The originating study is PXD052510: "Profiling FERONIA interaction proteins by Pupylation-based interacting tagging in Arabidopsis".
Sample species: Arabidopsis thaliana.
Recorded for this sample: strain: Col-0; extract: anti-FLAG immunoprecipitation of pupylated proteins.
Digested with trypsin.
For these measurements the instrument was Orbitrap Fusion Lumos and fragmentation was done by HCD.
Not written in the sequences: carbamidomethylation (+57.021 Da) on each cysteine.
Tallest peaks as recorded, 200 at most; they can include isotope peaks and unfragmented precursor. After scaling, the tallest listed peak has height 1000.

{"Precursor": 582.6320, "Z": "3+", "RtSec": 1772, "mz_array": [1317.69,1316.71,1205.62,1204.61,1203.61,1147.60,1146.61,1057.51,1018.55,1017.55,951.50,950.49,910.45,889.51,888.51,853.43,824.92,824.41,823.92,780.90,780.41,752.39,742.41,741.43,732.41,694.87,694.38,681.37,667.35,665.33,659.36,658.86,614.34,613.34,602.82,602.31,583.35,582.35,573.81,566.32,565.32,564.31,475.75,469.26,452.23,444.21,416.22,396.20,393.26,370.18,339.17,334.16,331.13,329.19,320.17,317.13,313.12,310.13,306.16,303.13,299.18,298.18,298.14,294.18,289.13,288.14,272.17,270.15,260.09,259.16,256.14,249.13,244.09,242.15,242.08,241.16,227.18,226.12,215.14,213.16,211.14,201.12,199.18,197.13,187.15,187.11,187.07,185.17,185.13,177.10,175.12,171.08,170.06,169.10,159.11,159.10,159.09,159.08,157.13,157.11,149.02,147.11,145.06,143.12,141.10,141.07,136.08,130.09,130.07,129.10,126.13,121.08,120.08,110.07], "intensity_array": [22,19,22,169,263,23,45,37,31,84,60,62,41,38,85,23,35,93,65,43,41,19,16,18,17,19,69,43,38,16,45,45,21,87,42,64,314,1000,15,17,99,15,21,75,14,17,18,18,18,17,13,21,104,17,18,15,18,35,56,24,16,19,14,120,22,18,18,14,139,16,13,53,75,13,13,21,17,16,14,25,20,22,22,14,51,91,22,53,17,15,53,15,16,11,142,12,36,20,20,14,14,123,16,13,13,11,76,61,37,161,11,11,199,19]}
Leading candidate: VSGDALGEEFKGYVFK (confidence 0.99)
Molecular formula: C81H120N18O25
Share of listed intensity explained: 45%
Bond coverage: 13 of 15
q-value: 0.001
Order not fixed by the main ion series: G3-D4, G12-Y13
Matched peaks:
y1+ +K	147.11
y2+ +F	294.18
y3+ +V	393.26
y3++	197.13
y5+ +GY	613.34
y6+ +K	741.43
y7+ +F	888.51
y8+ +E	1017.55
y9+ +E	1146.61
y9++	573.81
y10+ +G	1203.61
y10++	602.31
y11+ +L	1316.71
y11++	658.86
y12++ +A	694.38
y14++ +GD	780.41
y15++ +S	823.92
b2+ +VS	187.11
y1-H2O+	129.10
y1-NH3+	130.09
y4-NH3++	270.15
b2-H2O+	169.10
b3-H2O+	226.12
a2+	159.11
int SGD-H2O	242.08
int ALG	242.15
int GDA	244.09
int SGD	260.09
int GYV	320.17
int SGDA	331.13
imm. F	120.08
imm. Y	136.08
imm. F isotope	121.08
y10++ isotope	602.82
y5+ isotope	614.34
y11++ isotope	659.36
y7+ isotope	889.51
y8+ isotope	1018.55
y10+ isotope	1204.61
y10+ 2nd isotope	1205.62